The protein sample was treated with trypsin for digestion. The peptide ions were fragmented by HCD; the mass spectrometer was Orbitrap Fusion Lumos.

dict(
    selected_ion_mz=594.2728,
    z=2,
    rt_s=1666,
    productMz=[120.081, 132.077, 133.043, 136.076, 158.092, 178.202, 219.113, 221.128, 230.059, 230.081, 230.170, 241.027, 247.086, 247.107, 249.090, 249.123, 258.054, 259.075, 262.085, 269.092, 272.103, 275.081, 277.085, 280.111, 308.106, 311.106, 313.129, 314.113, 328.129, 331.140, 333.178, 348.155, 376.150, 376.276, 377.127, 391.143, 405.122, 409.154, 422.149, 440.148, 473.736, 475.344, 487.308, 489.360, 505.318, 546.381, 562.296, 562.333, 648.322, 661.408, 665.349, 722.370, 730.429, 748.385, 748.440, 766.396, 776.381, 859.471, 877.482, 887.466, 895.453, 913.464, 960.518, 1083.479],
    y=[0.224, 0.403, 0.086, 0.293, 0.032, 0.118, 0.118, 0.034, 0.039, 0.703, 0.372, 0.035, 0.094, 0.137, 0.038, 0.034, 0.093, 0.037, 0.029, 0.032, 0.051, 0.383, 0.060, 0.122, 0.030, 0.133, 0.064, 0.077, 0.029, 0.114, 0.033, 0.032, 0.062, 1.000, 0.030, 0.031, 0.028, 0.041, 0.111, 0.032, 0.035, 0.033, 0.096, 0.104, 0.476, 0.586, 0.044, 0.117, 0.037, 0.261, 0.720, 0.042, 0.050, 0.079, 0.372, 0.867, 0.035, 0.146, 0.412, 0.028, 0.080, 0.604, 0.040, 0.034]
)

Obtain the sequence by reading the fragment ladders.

For precursor m/z 594.2728 and charge 2+: neutral mass 1186.531 Da.

y ladder as read from the C-terminus, with water plus a proton (19.018) as the base:
y1 376.276: +357.258 = K(+229.16)
y2 505.318: +129.042 = E
y3 665.349: +160.031 = C(+57.02)
y4 766.396: +101.047 = T
y5 913.464: +147.068 = F
Remaining mass between the last y ion and MH+: 274.07 = possibly C(+57.02) + N

Take a proton (1.007) as the start and read the b series from the N-terminus:
b2 275.081: +274.074 = possibly C(+57.02) + N
b3 422.149: +147.068 = F

Putting the steps together: <gap 274.074>FTC[+57.0215]EK[+229.1629]. This is not a full sequence.

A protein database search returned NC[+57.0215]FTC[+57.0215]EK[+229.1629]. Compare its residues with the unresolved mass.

Gap 274.074 -> NC[+57.0215] (274.074)
Whole peptide: calculated 1186.531 Da, measured 1186.531.

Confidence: almost certain
Peak annotations:
  376.276 y1
  766.396 y4
  665.349 y3
  913.464 y5
  505.318 y2
  275.081 b2
  230.170 cleaved tag
  120.081 imm. F
  280.111 internal C[+57.0215]F-CO
  422.149 b3
  487.308 y2-H2O
  247.086 a2
  258.054 b2-NH3
  133.043 imm. C(cam)
  895.453 y5-H2O
  748.385 y4-H2O
  409.154 internal C[+57.0215]FT
  648.322 y3-NH3
  249.123 internal FT
  221.128 internal FT-CO
  391.143 internal C[+57.0215]FT-H2O
  308.106 internal C[+57.0215]F
  262.085 internal TC[+57.0215]
  405.122 b3-NH3